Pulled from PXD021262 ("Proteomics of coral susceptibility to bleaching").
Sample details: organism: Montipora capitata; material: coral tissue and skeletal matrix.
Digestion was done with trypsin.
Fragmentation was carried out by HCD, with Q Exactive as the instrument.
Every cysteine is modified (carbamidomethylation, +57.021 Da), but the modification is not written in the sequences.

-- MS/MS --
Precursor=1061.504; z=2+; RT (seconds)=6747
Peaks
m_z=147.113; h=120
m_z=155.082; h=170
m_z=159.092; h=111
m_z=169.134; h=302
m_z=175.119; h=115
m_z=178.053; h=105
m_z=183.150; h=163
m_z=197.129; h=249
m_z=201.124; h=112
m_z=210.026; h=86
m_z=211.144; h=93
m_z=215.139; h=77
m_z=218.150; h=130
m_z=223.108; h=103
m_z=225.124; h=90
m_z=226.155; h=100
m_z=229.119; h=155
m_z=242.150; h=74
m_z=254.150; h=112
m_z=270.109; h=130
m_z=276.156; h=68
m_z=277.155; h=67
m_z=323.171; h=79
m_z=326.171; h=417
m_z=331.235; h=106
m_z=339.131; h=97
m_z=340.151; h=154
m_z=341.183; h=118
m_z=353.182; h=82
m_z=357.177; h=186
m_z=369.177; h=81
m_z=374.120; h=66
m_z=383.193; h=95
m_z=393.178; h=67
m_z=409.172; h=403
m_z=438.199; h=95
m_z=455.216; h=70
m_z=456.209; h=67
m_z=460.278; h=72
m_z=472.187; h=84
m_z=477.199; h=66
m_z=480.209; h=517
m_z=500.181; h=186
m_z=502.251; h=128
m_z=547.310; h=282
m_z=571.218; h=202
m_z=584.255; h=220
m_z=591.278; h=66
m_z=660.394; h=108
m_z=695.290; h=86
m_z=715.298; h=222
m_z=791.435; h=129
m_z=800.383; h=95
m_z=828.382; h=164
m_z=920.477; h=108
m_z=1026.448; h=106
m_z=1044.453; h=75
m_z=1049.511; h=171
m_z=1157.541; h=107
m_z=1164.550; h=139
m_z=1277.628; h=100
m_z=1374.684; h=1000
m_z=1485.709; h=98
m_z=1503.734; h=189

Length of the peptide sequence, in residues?
Its length is 19 residues.

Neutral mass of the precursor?
In daltons, 2120.993, from (m/z − 1.00728) × 2.

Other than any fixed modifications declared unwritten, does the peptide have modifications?
No, none to report.

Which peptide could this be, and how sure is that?
YSDGPVEPLDEEMLSELAK
Confidence: very high

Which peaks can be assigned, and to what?
147.113 -> y1, 201.124 -> y2-NH3, 218.150 -> y2, 223.108 -> a2, 254.150 -> GPV internal, 270.109 -> DGP internal, 326.171 -> PVE internal, 331.235 -> y3, 369.177 -> DGPV internal, 374.120 -> DEE internal, 383.193 -> GPVE internal, 455.216 -> EPLD internal, 460.278 -> y4, 547.310 -> y5, 584.255 -> PLDEE internal, 660.394 -> y6, 715.298 -> PLDEEM internal, 791.435 -> y7, 920.477 -> y8, 1049.511 -> y9, 1164.550 -> y10, 1277.628 -> y11, 1374.684 -> y12, 1485.709 -> y13-H2O, 1503.734 -> y13

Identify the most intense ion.
Identity of m/z 1374.684: y12 - the last 12 residues (PLDEEMLSELAK), charge 1+.

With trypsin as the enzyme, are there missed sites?
Missed cleavages: none.

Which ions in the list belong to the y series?
y1, y2, y3, y4, y5, y6, y7, y8, y9, y10, y11, y12 and y13.

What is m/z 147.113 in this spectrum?
m/z 147.113 corresponds to y1, i.e. the last residue (K), charge 1+.